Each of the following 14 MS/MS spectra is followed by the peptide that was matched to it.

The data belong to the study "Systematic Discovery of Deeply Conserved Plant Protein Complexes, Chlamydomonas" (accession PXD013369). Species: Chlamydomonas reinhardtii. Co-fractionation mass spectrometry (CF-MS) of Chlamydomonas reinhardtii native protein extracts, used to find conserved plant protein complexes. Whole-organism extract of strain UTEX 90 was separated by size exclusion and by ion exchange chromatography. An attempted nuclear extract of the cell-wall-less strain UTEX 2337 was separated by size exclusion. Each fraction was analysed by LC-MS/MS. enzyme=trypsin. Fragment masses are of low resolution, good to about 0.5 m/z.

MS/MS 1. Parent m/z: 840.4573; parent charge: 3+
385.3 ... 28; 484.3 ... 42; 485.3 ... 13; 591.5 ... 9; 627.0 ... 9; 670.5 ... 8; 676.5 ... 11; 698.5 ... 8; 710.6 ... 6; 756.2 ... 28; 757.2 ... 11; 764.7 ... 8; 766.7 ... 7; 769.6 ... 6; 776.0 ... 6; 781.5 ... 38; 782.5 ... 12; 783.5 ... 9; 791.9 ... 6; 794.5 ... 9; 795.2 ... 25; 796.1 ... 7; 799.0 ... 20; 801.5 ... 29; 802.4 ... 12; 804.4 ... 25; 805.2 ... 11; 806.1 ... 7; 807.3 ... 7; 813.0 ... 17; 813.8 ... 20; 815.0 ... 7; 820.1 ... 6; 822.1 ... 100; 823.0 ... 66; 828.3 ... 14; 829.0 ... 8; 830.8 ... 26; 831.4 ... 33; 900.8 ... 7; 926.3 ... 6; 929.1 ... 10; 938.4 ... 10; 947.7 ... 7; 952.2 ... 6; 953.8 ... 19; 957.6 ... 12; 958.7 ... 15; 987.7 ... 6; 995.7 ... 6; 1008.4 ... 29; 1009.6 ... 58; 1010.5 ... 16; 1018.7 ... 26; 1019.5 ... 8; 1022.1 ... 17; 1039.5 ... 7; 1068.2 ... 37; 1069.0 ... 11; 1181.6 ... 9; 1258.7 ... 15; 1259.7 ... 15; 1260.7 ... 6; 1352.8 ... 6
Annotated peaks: 385.3 is y_3 +PLR, 484.3 is y_4 +V, 781.5 is y_7 +PTV, 1039.5 is b_14, 1181.6 is b_16 +AA, 591.5 is b_16 2+, 627.0 is b_17 2+ +A, 676.5 is b_18 2+ +V, 1018.7 is b_25 2+, 1068.2 is b_26 2+ +V, 1009.6 is b_25-H2O 2+, 782.5 is y_7 M+1
Possible identities:
1) LTAAAGGVAAGGAAAAAVDGSQPTVVPLR | very likely, 90%
Modifications: none; Elemental formula: C108H183N33O36; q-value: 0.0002; Measured neutral mass: 2518.350 Da

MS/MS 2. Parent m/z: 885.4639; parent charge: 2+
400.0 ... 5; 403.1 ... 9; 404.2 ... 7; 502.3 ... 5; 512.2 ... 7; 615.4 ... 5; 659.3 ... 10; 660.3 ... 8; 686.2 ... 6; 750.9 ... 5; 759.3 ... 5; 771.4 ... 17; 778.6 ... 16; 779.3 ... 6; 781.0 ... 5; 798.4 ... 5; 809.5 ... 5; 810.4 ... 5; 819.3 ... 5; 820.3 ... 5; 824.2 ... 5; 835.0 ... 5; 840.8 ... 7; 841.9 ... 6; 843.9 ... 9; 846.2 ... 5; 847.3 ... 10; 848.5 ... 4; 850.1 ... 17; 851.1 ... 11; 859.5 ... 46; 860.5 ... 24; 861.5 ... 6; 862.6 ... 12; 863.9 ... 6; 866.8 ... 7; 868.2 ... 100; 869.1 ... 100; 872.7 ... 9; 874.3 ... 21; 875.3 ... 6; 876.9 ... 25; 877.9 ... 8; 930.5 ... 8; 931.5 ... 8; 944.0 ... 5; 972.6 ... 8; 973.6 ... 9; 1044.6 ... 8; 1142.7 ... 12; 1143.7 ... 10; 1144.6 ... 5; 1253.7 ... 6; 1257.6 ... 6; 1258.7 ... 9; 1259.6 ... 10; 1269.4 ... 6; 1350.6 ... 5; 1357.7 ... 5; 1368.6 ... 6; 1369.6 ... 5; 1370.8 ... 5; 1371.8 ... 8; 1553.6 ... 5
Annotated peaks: 512.2 is y_4, 659.3 is y_5 +F, 859.5 is y_7 +TV, 972.6 is y_8 +L, 1142.7 is y_10 +GL, 1257.6 is y_11 +D, 771.4 is y_14 2+ +AVL, 798.4 is b_8, 1258.7 is b_12, 860.5 is y_7 M+1, 1143.7 is y_10 M+1
Possible identities:
1) NDAVLDGLLTVFHAER | near certain, 99%
Modifications: none; Elemental formula: C78H124N22O25; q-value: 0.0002; Measured neutral mass: 1768.913 Da

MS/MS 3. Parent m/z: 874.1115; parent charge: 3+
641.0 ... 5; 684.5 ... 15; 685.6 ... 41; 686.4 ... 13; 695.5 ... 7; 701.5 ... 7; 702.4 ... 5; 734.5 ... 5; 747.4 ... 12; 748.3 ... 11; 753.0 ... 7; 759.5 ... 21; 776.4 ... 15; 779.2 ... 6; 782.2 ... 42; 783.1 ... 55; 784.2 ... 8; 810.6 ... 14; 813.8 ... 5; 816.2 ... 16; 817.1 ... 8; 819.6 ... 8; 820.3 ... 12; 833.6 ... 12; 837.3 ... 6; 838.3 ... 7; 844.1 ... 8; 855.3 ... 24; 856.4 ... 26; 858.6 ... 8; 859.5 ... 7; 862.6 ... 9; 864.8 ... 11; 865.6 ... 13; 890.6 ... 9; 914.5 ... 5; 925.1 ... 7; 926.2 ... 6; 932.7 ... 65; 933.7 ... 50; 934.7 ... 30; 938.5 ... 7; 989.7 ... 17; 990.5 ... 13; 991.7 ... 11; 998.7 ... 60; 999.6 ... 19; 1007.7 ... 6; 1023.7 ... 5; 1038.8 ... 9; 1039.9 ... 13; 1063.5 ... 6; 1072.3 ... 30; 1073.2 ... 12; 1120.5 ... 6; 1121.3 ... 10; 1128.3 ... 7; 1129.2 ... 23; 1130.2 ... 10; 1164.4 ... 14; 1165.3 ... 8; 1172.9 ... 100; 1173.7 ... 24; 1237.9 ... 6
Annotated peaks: 701.5 is y_7, 1023.7 is y_10 +PPK, 734.5 is y_13 2+ +QC[Carbamidomethyl]R, 783.1 is y_14 2+ +P, 833.6 is y_15 2+ +T, 890.6 is y_16 2+ +N, 998.7 is y_18 2+ +ES, 1172.9 is y_21 2+ +SNF, 782.2 is y_21 3+, 684.5 is y_7-NH3, 1072.3 is y_19 2+ or b_19-H2O 2+
Possible identities:
1) YLSNFESNTPQC[Carbamidomethyl]RPPKPSGLVTK | near certain, 99%
Modifications: carbamidomethylation on C12; Elemental formula: C115H182N32O36S; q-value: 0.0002; Measured neutral mass: 2619.313 Da

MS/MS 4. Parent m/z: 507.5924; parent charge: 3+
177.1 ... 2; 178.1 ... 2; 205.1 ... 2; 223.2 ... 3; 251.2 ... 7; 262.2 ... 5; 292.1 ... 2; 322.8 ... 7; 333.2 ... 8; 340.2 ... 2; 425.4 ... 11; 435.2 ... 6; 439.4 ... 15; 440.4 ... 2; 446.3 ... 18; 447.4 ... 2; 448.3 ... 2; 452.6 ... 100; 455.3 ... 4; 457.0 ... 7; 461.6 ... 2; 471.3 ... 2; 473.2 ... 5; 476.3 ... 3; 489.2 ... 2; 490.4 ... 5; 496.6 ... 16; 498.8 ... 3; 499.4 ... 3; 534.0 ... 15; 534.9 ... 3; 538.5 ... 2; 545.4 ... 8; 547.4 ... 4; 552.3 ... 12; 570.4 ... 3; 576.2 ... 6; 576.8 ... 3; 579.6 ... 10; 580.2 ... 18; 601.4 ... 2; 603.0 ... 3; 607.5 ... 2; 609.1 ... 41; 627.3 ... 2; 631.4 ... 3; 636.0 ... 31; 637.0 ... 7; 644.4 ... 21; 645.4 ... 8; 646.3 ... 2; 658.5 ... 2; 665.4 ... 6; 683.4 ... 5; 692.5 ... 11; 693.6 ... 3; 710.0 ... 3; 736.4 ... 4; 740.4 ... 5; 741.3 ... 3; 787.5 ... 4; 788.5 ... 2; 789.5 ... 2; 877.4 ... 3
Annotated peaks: 476.3 is y_4, 547.4 is y_5 +A, 644.4 is y_6 +P, 534.0 is y_10 2+, 607.5 is y_11 2+ +F, 636.0 is y_12 2+ +G, 692.5 is y_13 2+ +L, 251.2 is b_2 +HL, 455.3 is b_4 +GF, 552.3 is b_5 +P, 683.4 is b_6 +M, 740.4 is b_7 +G, 877.4 is b_8 +H, 439.4 is b_8 2+, 580.2 is b_11 2+ +PAL, 333.2 is b_6-H2O 2+, 223.2 is a_2, 741.3 is b_7 M+1
Possible identities:
1) HLGFPMGHPALMGR | near certain, 99%
Modifications: none; Elemental formula: C68H105N21O15S2; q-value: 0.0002; Measured neutral mass: 1519.755 Da

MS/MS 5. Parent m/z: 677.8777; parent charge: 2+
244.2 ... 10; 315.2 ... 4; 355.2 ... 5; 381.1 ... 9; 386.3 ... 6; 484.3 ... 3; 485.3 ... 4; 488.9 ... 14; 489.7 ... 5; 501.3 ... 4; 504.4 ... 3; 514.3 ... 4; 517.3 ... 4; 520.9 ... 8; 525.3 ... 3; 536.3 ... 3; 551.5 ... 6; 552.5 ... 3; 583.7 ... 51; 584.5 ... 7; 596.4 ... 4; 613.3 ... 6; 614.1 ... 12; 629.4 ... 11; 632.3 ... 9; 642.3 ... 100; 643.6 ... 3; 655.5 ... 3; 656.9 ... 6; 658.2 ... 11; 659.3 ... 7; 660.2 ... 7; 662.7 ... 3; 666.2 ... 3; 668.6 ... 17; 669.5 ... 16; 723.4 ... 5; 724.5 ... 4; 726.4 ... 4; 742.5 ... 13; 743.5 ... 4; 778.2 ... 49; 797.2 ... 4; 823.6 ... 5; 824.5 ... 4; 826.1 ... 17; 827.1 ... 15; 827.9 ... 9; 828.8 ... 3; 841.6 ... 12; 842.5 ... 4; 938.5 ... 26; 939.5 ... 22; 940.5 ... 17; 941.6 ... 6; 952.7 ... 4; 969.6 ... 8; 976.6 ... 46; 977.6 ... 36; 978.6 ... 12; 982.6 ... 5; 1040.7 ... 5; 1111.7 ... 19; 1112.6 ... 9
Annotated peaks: 244.2 is y_2 +PK, 501.3 is y_4 +QE, 629.4 is y_5 +K, 742.5 is y_6 +L, 841.6 is y_7 +V, 969.6 is y_8 +Q, 485.3 is y_8 2+, 1040.7 is y_9 +A, 520.9 is y_9 2+, 614.1 is y_10 2+ +W, 642.3 is y_11 2+ +G, 315.2 is b_3 +AGW, 386.3 is b_4 +A, 514.3 is b_5 +Q, 613.3 is b_6 +V, 726.4 is b_7 +L, 982.6 is b_9 +KQ, 1111.7 is b_10 +E, 355.2 is y_3-H2O, 484.3 is y_4-NH3, 823.6 is y_7-H2O, 952.7 is y_8-NH3, 743.5 is y_6 M+1, 842.5 is y_7 M+1, 1112.6 is b_10 M+1
Possible identities:
1) AGWAQVLKQEPK | near certain, 99%
Modifications: none; Elemental formula: C62H99N17O17; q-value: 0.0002; Measured neutral mass: 1353.741 Da

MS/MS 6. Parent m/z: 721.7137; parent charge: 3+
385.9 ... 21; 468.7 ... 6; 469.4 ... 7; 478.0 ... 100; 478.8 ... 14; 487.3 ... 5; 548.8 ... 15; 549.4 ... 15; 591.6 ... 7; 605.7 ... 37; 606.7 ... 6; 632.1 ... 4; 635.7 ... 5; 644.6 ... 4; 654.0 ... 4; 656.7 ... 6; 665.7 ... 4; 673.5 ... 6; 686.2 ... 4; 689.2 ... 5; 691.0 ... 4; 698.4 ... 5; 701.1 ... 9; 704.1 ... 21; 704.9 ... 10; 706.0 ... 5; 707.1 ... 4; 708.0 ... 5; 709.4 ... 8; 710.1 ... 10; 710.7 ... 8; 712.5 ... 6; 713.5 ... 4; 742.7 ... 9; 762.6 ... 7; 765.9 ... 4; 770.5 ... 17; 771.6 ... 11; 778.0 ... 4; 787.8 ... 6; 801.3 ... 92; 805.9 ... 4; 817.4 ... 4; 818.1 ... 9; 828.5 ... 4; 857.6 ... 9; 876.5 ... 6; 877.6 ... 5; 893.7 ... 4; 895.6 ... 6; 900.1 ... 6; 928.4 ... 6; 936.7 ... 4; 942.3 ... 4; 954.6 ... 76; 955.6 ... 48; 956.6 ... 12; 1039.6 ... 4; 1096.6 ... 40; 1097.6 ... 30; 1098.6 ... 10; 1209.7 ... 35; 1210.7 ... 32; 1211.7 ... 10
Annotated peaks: 487.3 is y_4, 673.5 is y_5 +W, 770.5 is y_6 +P, 385.9 is y_6 2+, 857.6 is y_7 +S, 954.6 is y_8 +P, 478.0 is y_8 2+, 644.6 is y_11 2+ +YGI, 876.5 is b_7, 1039.6 is b_8 +Y, 1096.6 is b_9 +G, 548.8 is b_9 2+, 1209.7 is b_10 +I, 605.7 is b_10 2+, 654.0 is b_11 2+ +P, 895.6 is b_15 2+, 469.4 is y_4-H2O, 771.6 is y_6 M+1, 955.6 is y_8 M+1, 1097.6 is b_9 M+1, 1210.7 is b_10 M+1
Possible identities:
1) IPPEYLYYGIPSPWLQAR | near certain, 99%
Modifications: none; Elemental formula: C106H151N23O26; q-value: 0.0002; Measured neutral mass: 2162.119 Da

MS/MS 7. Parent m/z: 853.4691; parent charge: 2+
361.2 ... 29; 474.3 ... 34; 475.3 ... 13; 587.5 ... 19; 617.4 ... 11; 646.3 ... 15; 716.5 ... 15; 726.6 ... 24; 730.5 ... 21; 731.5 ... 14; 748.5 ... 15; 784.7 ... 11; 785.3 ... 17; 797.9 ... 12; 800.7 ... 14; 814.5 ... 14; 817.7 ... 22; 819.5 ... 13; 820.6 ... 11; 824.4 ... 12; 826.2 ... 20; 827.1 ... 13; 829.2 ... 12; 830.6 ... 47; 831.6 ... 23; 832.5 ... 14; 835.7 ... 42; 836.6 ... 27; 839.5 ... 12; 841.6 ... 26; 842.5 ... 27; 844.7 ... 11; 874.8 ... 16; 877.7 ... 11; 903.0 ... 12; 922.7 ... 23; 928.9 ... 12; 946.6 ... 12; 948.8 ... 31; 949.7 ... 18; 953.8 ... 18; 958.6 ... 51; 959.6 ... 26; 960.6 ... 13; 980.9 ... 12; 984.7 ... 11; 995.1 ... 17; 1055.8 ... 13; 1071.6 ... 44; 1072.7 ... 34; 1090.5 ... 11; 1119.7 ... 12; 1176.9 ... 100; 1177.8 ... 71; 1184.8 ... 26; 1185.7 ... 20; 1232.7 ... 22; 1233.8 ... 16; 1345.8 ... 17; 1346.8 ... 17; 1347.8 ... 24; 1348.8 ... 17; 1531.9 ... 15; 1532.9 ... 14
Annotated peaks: 361.2 is y_2 +WR, 474.3 is y_3 +L, 587.5 is y_4 +L, 716.5 is y_5 +E, 830.6 is y_6 +N, 958.6 is y_7 +Q, 1071.6 is y_8 +L, 1184.8 is y_9 +L, 1347.8 is y_10 +Y, 748.5 is b_7, 1119.7 is b_10 +QNE, 1232.7 is b_11 +L, 1345.8 is b_12 +L, 1531.9 is b_13 +W, 617.4 is b_6-H2O, 730.5 is b_7-H2O, 844.7 is parent-H2O 2+, 475.3 is y_3 M+1, 831.6 is y_6 M+1, 959.6 is y_7 M+1, 1072.7 is y_8 M+1, 1185.7 is y_9 M+1, 1233.8 is b_11 M+1, 1346.8 is b_12 M+1, 1348.8 is y_10 M+1, 1532.9 is b_13 M+1
Possible identities:
1) TGSIYLLQNELLWR | near certain, 99%
Modifications: none; Elemental formula: C79H124N20O22; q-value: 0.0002; Measured neutral mass: 1704.924 Da

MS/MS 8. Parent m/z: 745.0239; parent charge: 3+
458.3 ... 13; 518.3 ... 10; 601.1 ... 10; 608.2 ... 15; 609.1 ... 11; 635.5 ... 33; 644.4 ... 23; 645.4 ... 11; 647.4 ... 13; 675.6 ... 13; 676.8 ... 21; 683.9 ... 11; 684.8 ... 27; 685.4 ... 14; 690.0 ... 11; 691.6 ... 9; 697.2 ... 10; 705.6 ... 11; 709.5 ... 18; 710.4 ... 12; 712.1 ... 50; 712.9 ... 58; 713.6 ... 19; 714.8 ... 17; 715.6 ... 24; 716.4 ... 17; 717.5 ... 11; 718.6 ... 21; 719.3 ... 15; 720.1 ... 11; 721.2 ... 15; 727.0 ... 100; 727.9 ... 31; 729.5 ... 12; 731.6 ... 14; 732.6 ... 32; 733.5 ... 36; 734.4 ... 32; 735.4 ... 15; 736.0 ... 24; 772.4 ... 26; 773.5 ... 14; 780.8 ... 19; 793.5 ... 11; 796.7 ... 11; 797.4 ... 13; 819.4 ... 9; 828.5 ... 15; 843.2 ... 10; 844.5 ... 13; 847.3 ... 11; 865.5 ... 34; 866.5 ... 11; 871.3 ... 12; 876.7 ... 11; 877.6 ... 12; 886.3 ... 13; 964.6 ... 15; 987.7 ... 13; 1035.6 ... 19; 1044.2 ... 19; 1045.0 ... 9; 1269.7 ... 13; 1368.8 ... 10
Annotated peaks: 647.4 is y_5, 865.5 is y_7 +MS, 964.6 is y_8 +V, 819.4 is b_7, 1269.7 is b_11, 635.5 is b_11 2+, 1368.8 is b_12 +V, 684.8 is b_12 2+, 987.7 is b_17 2+, 1035.6 is y_9 or b_9, 866.5 is y_7 M+1
Possible identities:
1) ESILNVYSEYAVMSEEEIK | very likely, 90%
Modifications: none; Elemental formula: C98H153N21O36S; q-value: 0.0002; Measured neutral mass: 2232.050 Da

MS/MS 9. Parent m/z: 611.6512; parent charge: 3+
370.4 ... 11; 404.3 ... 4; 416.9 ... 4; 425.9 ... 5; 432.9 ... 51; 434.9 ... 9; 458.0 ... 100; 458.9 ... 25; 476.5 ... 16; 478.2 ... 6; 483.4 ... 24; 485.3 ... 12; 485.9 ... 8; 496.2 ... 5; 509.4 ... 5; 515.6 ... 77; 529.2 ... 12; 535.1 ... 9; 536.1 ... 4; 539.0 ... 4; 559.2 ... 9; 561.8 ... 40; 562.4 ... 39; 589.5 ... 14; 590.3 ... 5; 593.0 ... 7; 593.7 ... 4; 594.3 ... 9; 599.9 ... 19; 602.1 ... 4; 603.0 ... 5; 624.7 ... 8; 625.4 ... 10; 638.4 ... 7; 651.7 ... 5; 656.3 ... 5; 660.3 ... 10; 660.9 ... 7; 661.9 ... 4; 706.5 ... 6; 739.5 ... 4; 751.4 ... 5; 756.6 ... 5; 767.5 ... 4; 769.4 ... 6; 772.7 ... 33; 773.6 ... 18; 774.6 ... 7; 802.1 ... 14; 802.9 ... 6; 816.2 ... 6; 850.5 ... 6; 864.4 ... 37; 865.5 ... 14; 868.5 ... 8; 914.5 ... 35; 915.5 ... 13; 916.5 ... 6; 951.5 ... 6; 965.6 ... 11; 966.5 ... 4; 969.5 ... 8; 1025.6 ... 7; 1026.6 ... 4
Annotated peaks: 767.5 is y_8, 864.4 is y_9 +P, 432.9 is y_9 2+, 965.6 is y_10 +T, 483.4 is y_10 2+, 589.5 is y_12 2+ +LV, 660.3 is y_14 2+ +AA, 802.1 is y_17 2+ +PSV, 656.3 is b_7, 769.4 is b_8 +L, 868.5 is b_9 +V, 434.9 is b_9 2+, 969.5 is b_10 +T, 485.3 is b_10 2+, 562.4 is b_12 2+ +PG, 404.3 is y_3-H2O, 496.2 is b_5-H2O, 638.4 is b_7-H2O, 751.4 is b_8-H2O, 476.5 is b_10-H2O 2+, 865.5 is y_9 M+1, 966.5 is y_10 M+1
Possible identities:
1) ETPSVAALVTPGSSGGFQK | near certain, 99%
Modifications: none; Elemental formula: C80H129N21O28; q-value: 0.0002; Measured neutral mass: 1831.932 Da

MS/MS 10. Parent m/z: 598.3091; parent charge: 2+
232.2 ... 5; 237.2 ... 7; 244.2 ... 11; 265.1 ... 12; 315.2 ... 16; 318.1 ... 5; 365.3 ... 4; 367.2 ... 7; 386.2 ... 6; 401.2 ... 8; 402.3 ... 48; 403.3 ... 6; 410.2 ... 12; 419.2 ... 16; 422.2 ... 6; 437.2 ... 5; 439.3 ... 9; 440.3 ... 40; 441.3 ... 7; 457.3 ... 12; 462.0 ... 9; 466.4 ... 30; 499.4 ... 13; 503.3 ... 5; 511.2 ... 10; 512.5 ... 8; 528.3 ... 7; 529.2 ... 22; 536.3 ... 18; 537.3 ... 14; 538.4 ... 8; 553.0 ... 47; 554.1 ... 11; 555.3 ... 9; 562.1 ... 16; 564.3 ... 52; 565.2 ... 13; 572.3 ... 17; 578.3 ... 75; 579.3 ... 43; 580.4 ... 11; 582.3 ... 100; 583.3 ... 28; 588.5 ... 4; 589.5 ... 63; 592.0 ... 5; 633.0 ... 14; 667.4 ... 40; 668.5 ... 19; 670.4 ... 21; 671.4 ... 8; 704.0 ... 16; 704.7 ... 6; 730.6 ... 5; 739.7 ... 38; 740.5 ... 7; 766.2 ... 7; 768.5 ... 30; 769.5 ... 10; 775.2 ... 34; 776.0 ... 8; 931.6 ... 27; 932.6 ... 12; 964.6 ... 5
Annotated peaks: 232.2 is y_2 +GR, 402.3 is y_4 +GL, 499.4 is y_5 +P, 667.4 is y_7 +AP, 768.5 is y_8 +T, 931.6 is y_9 +Y, 466.4 is y_9 2+, 265.1 is b_2 +YT, 529.2 is b_4 +YT, 964.6 is b_9, 410.2 is b_3-H2O, 511.2 is b_4-H2O, 582.3 is b_5-H2O, 237.2 is a_2, 572.3 is a_5, 589.5 is parent-H2O 2+, 403.3 is y_4 M+1, 583.3 is b_5-H2O M+1, 668.5 is y_7 M+1, 769.5 is y_8 M+1, 932.6 is y_9 M+1
Possible identities:
1) YTYTAPPGLGR | near certain, 99%
Modifications: none; Elemental formula: C55H82N14O16; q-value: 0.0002; Measured neutral mass: 1194.604 Da

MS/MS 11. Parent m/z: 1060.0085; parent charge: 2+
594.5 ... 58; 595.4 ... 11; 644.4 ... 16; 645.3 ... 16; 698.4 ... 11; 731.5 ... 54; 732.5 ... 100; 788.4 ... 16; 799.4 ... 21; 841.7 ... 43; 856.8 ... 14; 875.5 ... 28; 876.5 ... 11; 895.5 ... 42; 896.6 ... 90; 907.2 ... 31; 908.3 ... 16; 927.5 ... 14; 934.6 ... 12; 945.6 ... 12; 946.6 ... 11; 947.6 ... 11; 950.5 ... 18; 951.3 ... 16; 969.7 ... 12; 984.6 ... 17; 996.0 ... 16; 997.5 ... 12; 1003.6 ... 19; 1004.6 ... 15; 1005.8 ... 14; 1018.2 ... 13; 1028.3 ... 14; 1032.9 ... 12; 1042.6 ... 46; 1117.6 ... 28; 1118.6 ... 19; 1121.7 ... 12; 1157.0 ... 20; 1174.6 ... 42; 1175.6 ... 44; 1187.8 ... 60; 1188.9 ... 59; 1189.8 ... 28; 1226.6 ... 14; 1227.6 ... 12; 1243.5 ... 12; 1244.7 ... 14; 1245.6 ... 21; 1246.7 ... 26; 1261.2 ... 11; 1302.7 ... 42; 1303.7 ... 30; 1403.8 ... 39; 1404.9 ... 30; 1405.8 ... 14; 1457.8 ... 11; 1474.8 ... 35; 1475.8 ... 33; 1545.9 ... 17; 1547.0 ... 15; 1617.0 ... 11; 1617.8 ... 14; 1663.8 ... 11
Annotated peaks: 644.4 is y_6, 731.5 is y_7 +S, 788.4 is y_8 +G, 875.5 is y_9 +S, 946.6 is y_10 +A, 1003.6 is y_11 +G, 1117.6 is y_13 +GG, 1174.6 is y_14 +G, 1245.6 is y_15 +A, 1302.7 is y_16 +G, 1403.8 is y_17 +T, 1474.8 is y_18 +A, 1545.9 is y_19 +A, 1617.0 is y_20 +A, 645.3 is b_7, 945.6 is b_11, 1244.7 is b_16, 698.4 is b_8-H2O, 799.4 is b_9-H2O, 927.5 is b_11-H2O, 984.6 is b_12-H2O, 1226.6 is b_16-H2O, 1042.6 is b_13-NH3 or y_12-H2O, 1457.8 is y_18-NH3 or b_19-H2O, 876.5 is y_9 M+1, 1004.6 is y_11 M+1, 1118.6 is y_13 M+1, 1303.7 is y_16 M+1, 1404.9 is y_17 M+1, 1475.8 is y_18 M+1, 1547.0 is y_19 M+1
Possible identities:
1) MATQAAAATGAGGGGASGSGVDVVR | near certain, 99%
Modifications: none; Elemental formula: C84H143N29O33S; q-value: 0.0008; Measured neutral mass: 2118.002 Da

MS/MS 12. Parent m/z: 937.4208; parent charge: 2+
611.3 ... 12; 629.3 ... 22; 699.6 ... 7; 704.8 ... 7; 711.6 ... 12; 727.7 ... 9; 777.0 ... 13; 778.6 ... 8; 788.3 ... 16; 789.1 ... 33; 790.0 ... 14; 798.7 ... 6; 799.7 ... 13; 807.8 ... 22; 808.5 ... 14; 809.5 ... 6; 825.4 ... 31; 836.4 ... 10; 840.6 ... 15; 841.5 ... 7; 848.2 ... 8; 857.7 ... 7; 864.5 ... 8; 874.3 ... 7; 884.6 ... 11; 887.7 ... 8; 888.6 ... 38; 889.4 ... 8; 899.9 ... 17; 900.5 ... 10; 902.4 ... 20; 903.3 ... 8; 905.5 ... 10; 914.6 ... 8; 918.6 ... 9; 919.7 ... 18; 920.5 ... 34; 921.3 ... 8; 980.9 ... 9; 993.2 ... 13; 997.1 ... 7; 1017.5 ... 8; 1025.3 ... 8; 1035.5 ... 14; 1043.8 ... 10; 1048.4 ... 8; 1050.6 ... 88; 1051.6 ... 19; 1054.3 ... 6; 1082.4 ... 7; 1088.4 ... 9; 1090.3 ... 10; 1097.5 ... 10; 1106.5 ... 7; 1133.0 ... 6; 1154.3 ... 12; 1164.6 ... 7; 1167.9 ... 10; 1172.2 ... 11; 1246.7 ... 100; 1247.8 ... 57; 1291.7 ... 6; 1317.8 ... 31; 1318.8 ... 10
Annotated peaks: 778.6 is y_9, 920.5 is y_11 +AA, 1106.5 is y_13 +GE, 1291.7 is y_16 +GAG, 711.6 is b_10, 825.4 is b_12 +GG, 902.4 is y_11-H2O, 903.3 is y_11-H2O M+1, 921.3 is y_11 M+1
Possible identities:
1) AGAGVGVAGAGGEAAAGGAEDMAG | very likely, 90%
Modifications: none; Elemental formula: C74H120N24O31S; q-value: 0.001; Measured neutral mass: 1872.827 Da

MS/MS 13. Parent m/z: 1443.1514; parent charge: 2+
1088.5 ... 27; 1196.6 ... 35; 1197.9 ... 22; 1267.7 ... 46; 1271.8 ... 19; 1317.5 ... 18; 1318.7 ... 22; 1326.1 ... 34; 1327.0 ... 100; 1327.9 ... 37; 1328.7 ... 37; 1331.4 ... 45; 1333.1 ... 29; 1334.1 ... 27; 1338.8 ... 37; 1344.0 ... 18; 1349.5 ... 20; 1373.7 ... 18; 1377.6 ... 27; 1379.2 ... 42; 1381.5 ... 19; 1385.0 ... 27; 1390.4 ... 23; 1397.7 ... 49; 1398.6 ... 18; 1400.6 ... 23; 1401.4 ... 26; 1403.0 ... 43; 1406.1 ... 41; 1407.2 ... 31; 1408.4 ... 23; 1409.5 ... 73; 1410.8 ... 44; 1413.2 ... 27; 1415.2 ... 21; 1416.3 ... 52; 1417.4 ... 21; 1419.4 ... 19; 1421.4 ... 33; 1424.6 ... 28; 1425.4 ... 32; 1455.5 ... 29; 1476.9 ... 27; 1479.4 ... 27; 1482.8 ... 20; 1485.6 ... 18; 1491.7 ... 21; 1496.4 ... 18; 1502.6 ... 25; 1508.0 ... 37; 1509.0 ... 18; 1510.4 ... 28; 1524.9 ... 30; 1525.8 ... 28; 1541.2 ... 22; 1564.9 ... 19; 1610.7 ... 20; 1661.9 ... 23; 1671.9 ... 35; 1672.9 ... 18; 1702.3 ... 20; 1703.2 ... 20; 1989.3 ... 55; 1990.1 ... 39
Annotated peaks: 1196.6 is y_9, 1267.7 is y_10 +A, 1338.8 is y_11 +A, 1524.9 is y_13 +DA, 1671.9 is y_14 +F, 1661.9 is a_16, 1525.8 is y_13 M+1, 1672.9 is y_14 M+1
Possible identities:
1) YGEALAYSPDFFDAAANMC[Carbamidomethyl]QLVFER | very likely, 90%
Modifications: carbamidomethylation on C19; Elemental formula: C130H185N31O40S2; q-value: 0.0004; Measured neutral mass: 2884.288 Da

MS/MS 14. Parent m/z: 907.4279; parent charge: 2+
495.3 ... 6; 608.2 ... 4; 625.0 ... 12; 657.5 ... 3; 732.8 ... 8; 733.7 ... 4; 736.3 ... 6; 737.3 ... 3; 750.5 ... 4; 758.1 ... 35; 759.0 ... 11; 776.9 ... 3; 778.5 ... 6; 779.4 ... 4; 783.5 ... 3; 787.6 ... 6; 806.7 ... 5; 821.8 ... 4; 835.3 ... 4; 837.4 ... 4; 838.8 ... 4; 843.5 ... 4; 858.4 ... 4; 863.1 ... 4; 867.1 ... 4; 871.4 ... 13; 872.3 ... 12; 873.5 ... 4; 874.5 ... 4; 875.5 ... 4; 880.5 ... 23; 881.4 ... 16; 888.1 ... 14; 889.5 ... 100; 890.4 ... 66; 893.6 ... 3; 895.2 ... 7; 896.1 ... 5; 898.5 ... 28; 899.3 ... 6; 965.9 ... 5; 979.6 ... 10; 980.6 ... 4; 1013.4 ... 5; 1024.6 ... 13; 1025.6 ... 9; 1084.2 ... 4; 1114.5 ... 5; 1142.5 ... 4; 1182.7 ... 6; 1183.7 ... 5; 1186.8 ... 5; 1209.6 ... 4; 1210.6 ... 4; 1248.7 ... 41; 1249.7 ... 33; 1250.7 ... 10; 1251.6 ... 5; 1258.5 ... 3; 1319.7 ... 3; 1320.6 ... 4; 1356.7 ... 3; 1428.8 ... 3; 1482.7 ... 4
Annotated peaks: 495.3 is y_4, 608.2 is y_5 +L, 736.3 is y_6 +Q, 979.6 is y_8 +GW, 1209.6 is y_10 +TE, 1356.7 is y_11 +M[Oxidation], 835.3 is b_8, 1319.7 is b_12, 1482.7 is b_13 +Y, 874.5 is b_9-H2O, 898.5 is parent-H2O 2+, 737.3 is y_6 M+1, 980.6 is y_8 M+1, 1210.6 is y_10 M+1
Possible identities:
1) DSLAAM[Oxidation]TEGWQLYQGK | very likely, 90%
Modifications: oxidation on M6; Elemental formula: C79H120N20O27S; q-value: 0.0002; Measured neutral mass: 1812.841 Da